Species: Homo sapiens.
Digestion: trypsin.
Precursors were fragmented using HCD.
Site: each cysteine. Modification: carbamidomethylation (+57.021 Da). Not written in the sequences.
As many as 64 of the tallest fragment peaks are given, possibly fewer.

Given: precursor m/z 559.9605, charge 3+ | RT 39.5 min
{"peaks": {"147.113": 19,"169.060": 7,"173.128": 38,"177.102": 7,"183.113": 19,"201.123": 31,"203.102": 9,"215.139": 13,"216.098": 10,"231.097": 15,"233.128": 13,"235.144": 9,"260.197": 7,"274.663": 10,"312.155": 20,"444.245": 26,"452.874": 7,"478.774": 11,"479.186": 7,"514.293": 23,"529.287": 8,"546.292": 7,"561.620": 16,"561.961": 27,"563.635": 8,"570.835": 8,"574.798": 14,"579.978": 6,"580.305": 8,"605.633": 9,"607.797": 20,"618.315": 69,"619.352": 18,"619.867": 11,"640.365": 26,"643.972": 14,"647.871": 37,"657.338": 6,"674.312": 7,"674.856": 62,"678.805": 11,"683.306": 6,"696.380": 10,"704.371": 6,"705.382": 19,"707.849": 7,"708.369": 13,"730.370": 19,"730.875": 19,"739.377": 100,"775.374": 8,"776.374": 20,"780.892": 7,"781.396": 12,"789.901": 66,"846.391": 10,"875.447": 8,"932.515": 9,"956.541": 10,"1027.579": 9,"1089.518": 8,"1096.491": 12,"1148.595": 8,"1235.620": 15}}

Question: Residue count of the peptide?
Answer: 15 residues long.

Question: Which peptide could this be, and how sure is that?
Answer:
#1 VTELSSETQRGETIK	secure, 99%

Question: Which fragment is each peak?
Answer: y_1 at 147.11, a_2 at 173.13, b_2-H2O at 183.11, b_2 at 201.12, internal TE-CO at 203.10, internal TI at 215.14, internal TE at 231.10, y_2 at 260.20, b_3-H2O at 312.16, y_10++ at 574.80, y_11++ at 618.32, y_12++ at 674.86, y_13-H2O++ at 730.37, y_13-H2O++ M+1 at 730.88, y_13++ at 739.38, y_14-H2O++ at 780.89, y_14-H2O++ M+1 at 781.40, y_14++ at 789.90, y_8 at 932.52, y_10 at 1148.60, y_11 at 1235.62

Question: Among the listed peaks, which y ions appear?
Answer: y1, y2, y8, y10, y11, y12, y13 and y14.

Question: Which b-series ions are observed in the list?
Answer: b2.

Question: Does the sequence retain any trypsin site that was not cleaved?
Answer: 1 in total, after R10.

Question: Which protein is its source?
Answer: Piwi-like protein 4 (PIWIL4, Q7Z3Z4), residues 172 to 186.